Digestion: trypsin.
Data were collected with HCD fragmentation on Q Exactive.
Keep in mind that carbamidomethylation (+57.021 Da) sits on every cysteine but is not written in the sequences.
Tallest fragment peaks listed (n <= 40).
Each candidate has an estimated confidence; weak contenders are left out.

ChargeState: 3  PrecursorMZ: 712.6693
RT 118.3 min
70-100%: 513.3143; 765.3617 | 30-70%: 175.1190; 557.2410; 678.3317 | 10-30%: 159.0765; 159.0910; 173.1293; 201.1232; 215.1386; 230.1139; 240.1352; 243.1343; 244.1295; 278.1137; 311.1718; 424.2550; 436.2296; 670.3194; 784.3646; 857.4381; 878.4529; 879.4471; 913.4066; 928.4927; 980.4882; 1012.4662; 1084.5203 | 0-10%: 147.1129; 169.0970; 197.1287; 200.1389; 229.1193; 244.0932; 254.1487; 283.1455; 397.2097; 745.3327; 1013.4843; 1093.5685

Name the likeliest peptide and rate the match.
YNLEELYQAVENLCSYK, 0.99

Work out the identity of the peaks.
147.1129 y1; 278.1137 b2; 397.2097 y3; 557.2410 y4; 670.3194 y5; 745.3327 b6-NH3; 784.3646 y6; 913.4066 y7; 1012.4662 y8

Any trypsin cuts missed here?
There are none.